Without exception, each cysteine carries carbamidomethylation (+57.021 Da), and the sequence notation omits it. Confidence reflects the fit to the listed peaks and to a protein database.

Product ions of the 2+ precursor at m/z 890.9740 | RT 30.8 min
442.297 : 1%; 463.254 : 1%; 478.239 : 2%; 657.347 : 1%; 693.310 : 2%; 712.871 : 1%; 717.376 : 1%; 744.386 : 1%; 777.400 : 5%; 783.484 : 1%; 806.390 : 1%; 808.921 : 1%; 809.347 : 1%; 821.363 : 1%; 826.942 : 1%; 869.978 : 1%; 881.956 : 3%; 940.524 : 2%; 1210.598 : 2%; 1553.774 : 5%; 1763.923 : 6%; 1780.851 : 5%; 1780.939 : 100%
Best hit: KVEITFEKLDDNTTK (probable)
Mods: none
Molecular formula: C78H129N19O28
Calculated mass: 1779.9254 Da
Bond coverage: 6 of 14
Protein's organism: Chryseobacterium nematophagum
Precursor neutral mass: 1779.933 Da
Annotated peaks:
y(4) 463.254
y(6) 693.310
y(12)^2+ 712.871
y(13)^2+ 777.400
y(7) 806.390
b(14)-H2O^2+ 808.921
parent-H2O^2+ 881.956
y(10) 1210.598
y(13) 1553.774
parent 1780.939

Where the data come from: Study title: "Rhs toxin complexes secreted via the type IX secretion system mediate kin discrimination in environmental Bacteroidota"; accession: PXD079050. Biological source: Chryseobacterium nematophagum. Sample details: material: culture supernatant (secreted proteins); genotype: wild type; time: overnight culture; extract: TCA precipitation. Digestion enzyme: trypsin. The spectra were recorded on timsTOF HT.